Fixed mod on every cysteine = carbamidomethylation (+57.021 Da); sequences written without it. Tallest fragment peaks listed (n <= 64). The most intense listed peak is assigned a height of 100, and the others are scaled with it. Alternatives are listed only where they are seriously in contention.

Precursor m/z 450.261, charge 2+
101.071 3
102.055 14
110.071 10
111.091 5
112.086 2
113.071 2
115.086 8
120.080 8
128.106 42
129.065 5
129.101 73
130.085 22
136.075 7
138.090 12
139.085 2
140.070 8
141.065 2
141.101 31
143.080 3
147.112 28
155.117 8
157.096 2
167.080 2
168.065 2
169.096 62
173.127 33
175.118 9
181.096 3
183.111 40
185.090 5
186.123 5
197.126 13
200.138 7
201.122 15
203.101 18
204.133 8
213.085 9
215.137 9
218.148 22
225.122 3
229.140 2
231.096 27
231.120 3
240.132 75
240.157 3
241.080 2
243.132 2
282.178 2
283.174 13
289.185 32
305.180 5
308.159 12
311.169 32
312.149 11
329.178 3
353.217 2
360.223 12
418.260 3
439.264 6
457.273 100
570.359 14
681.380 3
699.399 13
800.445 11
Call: VTEIPAAAK
Reliability: high, 99%
Elemental formula: C40H70N10O13
Calculated mass: 898.5124 Da
Intensity explained: 58%
Bond coverage: 8 of 8
Annotation: 102.055 [imm(E)] | 129.101 [y1-H2O] | 130.085 [y1-NH3] | 147.112 [y1] | 173.127 [a2] | 183.111 [b2-H2O] | 200.138 [y2-H2O] | 201.122 [b2] | 218.148 [y2] | 229.140 [y5^2+] | 240.132 [internal PAA] | 282.178 [internal IPA] | 289.185 [y3] | 311.169 [internal PAAA] | 353.217 [internal IPAA] | 360.223 [y4] | 457.273 [y5] | 570.359 [y6] | 699.399 [y7] | 800.445 [y8]

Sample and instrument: The sample analysed here came from Streptomyces coelicolor A3(2). Experimental condition: strain: A3(2); material: 70S ribosome fraction; genotype: wblC deletion mutant; treatment: tetracycline; dose: 0.25 µg/ml; time: 2 h. Digestion was done with trypsin. Acquired on Q Exactive with HCD.